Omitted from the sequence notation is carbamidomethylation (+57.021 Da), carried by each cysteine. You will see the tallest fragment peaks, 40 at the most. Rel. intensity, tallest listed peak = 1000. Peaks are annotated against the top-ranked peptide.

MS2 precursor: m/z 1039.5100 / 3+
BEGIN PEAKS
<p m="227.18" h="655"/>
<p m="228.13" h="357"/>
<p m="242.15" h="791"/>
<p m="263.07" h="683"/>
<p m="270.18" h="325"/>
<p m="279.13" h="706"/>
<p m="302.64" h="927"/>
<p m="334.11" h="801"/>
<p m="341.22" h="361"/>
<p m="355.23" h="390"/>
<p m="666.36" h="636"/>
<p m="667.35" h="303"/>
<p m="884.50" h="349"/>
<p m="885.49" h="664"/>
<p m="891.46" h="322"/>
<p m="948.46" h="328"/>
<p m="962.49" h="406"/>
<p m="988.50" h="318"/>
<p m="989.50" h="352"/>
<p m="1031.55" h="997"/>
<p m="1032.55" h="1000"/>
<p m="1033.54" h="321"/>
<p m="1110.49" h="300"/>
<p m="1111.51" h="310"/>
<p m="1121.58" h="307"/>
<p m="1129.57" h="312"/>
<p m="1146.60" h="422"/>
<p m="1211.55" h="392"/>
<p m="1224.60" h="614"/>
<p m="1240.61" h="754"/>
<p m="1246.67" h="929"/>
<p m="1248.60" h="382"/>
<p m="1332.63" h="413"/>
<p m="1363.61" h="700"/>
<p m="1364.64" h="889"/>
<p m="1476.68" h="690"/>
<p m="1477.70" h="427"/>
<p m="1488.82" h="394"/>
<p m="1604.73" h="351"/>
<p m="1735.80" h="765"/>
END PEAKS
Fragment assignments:
| m/z | ion |
|---|---|
| 242.15 | internal-GLA |
| 270.18 | b3 |
| 341.22 | b4 |
| 355.23 | internal-LLQ |
| 988.50 | y8 |
| 989.50 | y8 iso1 |
| 1211.55 | y20^2 |
| 1248.60 | y10 |
| 1363.61 | y11 |
| 1476.68 | y12 |
| 1604.73 | y13 |
| 1735.80 | y14 |
Assignment: VGLALLQMNQAELMQLDMEGMLQHFQK - strong
Modifications: none
Formula: C135H222N36O40S4
Monoisotopic mass: 3115.5327 Da
Backbone bonds with an ion: 9 of 26
Protein's organism: Homo sapiens
Observed mass: 3115.508 Da

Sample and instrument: Sampled organism(s): Homo sapiens. Sample conditions: strain: OVISE; material: cultured cells; genotype: ARID1A mutant with tet-inducible wild-type ARID1A; treatment: doxycycline (ARID1A induction); dose: 1 µg/ml; time: 96 h; medium: RPMI 1640 with 10% fetal calf serum. The protease here was trypsin. MS/MS fragmentation: HCD.